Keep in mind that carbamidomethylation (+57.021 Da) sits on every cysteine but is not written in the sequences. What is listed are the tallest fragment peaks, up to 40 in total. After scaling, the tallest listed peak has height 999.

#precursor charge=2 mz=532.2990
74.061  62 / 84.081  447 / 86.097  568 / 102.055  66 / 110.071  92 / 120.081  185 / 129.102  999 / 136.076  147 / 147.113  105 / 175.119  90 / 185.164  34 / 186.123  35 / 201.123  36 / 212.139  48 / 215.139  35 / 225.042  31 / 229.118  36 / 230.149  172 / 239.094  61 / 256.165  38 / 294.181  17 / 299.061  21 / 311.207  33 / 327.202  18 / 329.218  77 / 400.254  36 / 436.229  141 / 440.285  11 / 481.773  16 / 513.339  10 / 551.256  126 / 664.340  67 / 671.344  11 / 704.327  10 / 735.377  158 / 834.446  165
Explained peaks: y1 at 175.119 | y4 at 436.229 | y5 at 551.256 | y6 at 664.340 | y7 at 735.377 | y8 at 834.446 | y9(2+) at 481.773 | b2 at 230.149 | b3 at 329.218 | b4 at 400.254 | b5 at 513.339 | b2-H2O at 212.139 | b3-H2O at 311.207 | a1 at 74.061 | int. IN(deam)-CO at 201.123 | int. IN(deam) at 229.118 | imm(K-NH3) at 84.081 | imm(L/I) at 86.097 | imm(F) at 120.081
Best hit: TKVAIN(deam)GFGR
How sure: almost certain
Other contenders: none
PTMs: deamidation on N6
Chemical formula: C47H78N14O14
Backbone bonds with an ion: 7 of 9
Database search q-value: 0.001
Precursor neutral mass: 1062.583 Da
Stretches of unproven order: G7-G9

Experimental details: Proteolytic enzyme: trypsin. Acquisition was done on Q Exactive HF.